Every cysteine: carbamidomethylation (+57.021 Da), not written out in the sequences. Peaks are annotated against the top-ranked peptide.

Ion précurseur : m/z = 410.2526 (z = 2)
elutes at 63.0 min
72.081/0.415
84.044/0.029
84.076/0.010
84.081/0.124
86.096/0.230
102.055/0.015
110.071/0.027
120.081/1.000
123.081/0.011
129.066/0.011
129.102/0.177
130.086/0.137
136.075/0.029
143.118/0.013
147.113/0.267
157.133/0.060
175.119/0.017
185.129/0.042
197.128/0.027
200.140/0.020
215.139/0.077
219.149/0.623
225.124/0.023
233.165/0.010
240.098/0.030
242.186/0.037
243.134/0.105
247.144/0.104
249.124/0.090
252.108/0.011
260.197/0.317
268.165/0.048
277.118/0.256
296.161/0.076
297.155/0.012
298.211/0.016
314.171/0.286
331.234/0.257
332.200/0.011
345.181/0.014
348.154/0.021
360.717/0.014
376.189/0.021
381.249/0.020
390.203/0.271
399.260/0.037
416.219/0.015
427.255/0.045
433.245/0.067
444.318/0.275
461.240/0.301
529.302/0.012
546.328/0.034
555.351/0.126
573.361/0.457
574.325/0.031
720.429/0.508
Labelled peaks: 72.08 is immonium V | 84.04 is immonium E-18 | 84.08 is immonium K-17 | 86.10 is immonium L/I | 102.06 is immonium E | 120.08 is immonium F | 129.10 is y(1)-18 | 130.09 is y(1)-17 | 147.11 is y(1) | 157.13 is internal LA-28 | 185.13 is internal LA | 215.14 is internal EL-28 | 219.15 is a(2) | 225.12 is internal EL-18 | 242.19 is y(2)-18 | 243.13 is internal EL | 247.14 is b(2) | 249.12 is internal FE-28 | 260.20 is y(2) | 277.12 is internal FE | 296.16 is internal ELA-18 | 298.21 is internal LAI | 314.17 is internal ELA | 331.23 is y(3) | 360.72 is y(6)(2+) | 376.19 is b(3) | 390.20 is internal FEL | 427.26 is internal ELAI | 444.32 is y(4) | 461.24 is internal FELA | 555.35 is y(5)-18 | 573.36 is y(5) | 720.43 is y(6)
Call: VFELAIK [99%]
PTMs: none
Elemental formula: C40H66N8O10
Monoisotopic mass: 818.4902 Da
Share of listed intensity explained: 93%
Bonds covered: 6 of 6
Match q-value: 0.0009
Protein: LETM1-like protein (KIW84_062264, A0A9D4W7Y5)
Location: 138-144
Measured neutral mass: 818.491 Da

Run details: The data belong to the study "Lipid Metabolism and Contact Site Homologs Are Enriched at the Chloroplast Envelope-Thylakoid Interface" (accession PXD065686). The sample originates from Lathyrus oleraceus. For digestion, trypsin was used. Spectra from Orbitrap Eclipse.